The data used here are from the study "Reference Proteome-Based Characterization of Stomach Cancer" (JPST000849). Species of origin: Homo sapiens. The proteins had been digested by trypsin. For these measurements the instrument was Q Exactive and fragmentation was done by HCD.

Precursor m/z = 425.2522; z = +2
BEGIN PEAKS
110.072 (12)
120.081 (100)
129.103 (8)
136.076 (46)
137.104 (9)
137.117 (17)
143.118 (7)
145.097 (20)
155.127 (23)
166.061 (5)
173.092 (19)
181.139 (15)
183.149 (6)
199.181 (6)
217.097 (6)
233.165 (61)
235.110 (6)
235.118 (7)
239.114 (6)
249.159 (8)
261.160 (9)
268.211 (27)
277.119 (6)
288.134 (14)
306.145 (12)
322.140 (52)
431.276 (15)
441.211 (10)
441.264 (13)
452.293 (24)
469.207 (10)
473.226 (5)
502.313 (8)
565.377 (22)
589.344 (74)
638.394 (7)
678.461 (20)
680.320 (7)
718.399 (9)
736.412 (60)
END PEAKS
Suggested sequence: IFSAYIK(+8.01)
Confidence in the match: high, 99%
Could also be: none found
Modifications: a heavy SILAC label on K7
Chemical formula: C36[13C]6H64N6[15N]2O10
Error: +1.3 ppm
Backbone bonds with an ion: 6 of 6
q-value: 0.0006
Protein's organism: Homo sapiens
Marked peaks:
- 120.081: imm(F)
- 136.076: imm(Y)
- 137.117: y1-H2O+
- 155.127: y1+
- 217.097: int FS-H2O
- 233.165: a2+
- 235.110: int FS
- 261.160: b2+
- 268.211: y2+
- 288.134: int FSA-H2O
- 306.145: int FSA
- 322.140: int SAY
- 431.276: y3+
- 469.207: int FSAY
- 502.313: y4+
- 589.344: y5+
- 718.399: y6-H2O+
- 736.412: y6+